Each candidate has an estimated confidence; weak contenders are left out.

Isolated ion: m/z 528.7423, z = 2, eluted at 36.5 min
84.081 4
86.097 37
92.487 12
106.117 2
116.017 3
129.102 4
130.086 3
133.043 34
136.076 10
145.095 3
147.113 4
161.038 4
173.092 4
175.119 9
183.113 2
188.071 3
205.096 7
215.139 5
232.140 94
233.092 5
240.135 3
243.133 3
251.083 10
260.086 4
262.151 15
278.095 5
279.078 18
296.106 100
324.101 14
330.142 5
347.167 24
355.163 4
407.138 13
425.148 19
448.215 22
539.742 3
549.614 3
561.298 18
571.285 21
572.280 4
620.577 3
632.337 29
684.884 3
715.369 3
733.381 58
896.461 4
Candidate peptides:
1) C[Carbamidomethyl]YTALTN[Deamidated]GR	very strong
Molecular formula: C43H69N13O16S
Calculated mass: 1055.4706 Da
Explained intensity: 76%
Protein match: Fibrillin-1 (FBN1, P35555)
Residues: 336-344
Taxon: Homo sapiens
Observed mass: 1055.470 Da
Peak identities: {"175.119": "y1+", "232.140": "y2+", "347.167": "y3+", "448.215": "y4+", "561.298": "y5+", "632.337": "y6+", "733.381": "y7+", "324.101": "b2+", "425.148": "b3+", "330.142": "y3-NH3+", "715.369": "y7-H2O+", "407.138": "b3-H2O+", "133.043": "a1+", "296.106": "a2+", "145.095": "internal-TA-CO", "173.092": "internal-TA", "215.139": "internal-LT", "86.097": "Imm-L/I", "136.076": "Imm-Y"}

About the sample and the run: Sample source (organism): Homo sapiens. Recorded for this sample: material: omental adipose tissue; method: label-free, Q Exactive. These are HCD spectra.